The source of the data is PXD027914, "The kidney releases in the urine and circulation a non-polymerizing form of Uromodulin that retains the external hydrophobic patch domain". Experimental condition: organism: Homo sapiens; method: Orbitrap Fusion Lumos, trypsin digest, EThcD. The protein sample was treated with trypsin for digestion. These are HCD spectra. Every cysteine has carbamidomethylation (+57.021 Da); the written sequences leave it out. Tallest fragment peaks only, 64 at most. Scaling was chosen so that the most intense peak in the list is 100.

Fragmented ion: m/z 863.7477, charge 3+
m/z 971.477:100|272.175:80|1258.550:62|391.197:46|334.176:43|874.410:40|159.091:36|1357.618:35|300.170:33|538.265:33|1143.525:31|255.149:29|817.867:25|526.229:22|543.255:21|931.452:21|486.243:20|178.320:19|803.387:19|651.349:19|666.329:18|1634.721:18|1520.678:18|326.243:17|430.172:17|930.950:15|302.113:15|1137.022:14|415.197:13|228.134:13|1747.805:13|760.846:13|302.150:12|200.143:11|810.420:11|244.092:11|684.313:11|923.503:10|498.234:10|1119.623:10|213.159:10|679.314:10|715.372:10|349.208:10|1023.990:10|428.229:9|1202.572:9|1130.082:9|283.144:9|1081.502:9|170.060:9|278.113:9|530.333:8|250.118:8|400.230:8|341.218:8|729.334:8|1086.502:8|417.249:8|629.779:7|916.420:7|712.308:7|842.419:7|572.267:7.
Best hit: WLQDWILNYVDGDPAHSTETTK (0.99)
Modifications: none
Chemical formula: C117H169N29O38
Calculated monoisotopic mass: 2588.2183 Da
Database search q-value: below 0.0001
Fragment annotation: 159.091 [immonium W] | 228.134 [LN internal] | 244.092 [QD internal] | 250.118 [NY-CO internal] | 272.175 [a2] | 278.113 [NY internal] | 300.170 [b2] | 302.113 [DW internal] | 341.218 [ILN internal] | 349.208 [y3] | 391.197 [LNY internal] | 400.230 [a3] | 415.197 [DWI internal] | 428.229 [b3] | 430.172 [QDW internal] | 486.243 [y9++] | 526.229 [b4-NH3] | 543.255 [b4] | 572.267 [y11++] | 629.779 [y12++] | 666.329 [y6] | 679.314 [y13++] | 712.308 [b5-NH3] | 729.334 [b5] | 760.846 [y14++] | 803.387 [y7] | 817.867 [y15++] | 842.419 [b6] | 930.950 [y17++] | 931.452 [y17++ iso1] | 971.477 [y9] | 1023.990 [y18++] | 1081.502 [y19++] | 1086.502 [y10] | 1137.022 [y20-NH3++] | 1143.525 [y11] | 1258.550 [y12] | 1357.618 [y13] | 1520.678 [y14] | 1634.721 [y15] | 1747.805 [y16]